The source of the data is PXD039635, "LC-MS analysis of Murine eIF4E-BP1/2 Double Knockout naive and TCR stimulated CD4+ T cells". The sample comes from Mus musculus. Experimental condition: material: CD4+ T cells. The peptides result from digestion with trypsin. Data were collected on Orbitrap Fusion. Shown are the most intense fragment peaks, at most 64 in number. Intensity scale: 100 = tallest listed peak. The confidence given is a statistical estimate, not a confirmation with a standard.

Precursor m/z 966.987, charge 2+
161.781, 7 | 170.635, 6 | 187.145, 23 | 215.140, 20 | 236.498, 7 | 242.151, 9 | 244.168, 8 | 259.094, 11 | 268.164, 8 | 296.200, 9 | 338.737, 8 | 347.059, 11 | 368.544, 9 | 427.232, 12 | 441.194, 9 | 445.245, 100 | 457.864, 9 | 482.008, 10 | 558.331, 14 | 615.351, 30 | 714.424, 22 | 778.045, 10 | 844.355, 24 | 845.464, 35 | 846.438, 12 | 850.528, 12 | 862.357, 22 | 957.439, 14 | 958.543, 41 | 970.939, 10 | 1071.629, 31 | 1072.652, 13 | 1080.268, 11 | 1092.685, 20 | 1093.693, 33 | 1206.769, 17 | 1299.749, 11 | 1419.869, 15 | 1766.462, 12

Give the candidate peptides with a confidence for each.
1. TIEEC(+58.01)EVILMVGLPGSGK - confident

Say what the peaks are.
445.245	y5
958.543	y10
845.464	y9
1071.629	y11
615.351	y7
844.355	b7-H2O
187.145	a2
862.357	b7
714.424	y8
215.140	b2
957.439	b8-H2O
558.331	y6
427.232	y5-H2O
259.094	EE internal
1299.749	y13

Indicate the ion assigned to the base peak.
The signal at m/z 445.245 corresponds to y5, namely the last 5 residues (PGSGK), charge 1+.

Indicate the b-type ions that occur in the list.
b2 and b7.

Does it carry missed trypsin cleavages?
There are none.

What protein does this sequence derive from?
Heterogeneous nuclear ribonucleoprotein U-like protein 2 (Hnrnpul2, Q00PI9), residues 446 to 463.